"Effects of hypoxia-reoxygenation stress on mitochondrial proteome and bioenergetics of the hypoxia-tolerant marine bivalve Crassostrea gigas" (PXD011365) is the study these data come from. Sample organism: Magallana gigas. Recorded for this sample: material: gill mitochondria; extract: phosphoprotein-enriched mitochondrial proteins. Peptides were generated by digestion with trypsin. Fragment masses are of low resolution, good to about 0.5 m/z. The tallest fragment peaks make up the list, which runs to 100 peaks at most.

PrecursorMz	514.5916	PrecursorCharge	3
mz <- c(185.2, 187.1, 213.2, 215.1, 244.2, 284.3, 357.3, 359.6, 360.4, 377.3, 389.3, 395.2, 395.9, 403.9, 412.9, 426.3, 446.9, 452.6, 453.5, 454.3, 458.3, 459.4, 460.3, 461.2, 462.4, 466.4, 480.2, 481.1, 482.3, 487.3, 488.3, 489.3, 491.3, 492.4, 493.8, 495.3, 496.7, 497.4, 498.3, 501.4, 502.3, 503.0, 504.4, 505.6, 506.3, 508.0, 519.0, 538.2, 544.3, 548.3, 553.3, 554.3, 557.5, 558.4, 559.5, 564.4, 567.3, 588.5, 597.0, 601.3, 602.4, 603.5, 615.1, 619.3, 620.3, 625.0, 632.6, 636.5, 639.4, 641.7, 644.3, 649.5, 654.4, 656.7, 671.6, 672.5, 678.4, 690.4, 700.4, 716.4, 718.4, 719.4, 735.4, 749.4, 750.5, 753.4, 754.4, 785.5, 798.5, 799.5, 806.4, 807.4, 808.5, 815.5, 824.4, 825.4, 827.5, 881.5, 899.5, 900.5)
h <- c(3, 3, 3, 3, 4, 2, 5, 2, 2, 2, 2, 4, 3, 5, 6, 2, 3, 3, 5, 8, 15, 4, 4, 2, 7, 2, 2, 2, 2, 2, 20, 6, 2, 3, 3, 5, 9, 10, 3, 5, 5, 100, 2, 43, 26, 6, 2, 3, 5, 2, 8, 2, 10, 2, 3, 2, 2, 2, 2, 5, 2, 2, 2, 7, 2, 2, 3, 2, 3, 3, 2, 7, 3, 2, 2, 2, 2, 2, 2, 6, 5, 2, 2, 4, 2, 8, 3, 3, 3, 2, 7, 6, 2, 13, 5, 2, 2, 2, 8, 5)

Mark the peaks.
y4	538.2
y5 +T	639.4
y6 +N	753.4
y7 +A	824.4
b2 +EG	187.1
b5 +YGV	506.3
b6 +I	619.3
b7 +V	718.4
b10^2 +ANT	503.0
b5-18	488.3
b5-18 13C	489.3
b6 13C	620.3
b7 13C	719.4
y6 13C	754.4
y7 13C	825.4

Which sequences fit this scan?
EGYGVIVANTNYNK (confident)

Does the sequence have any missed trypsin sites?
Count: 0.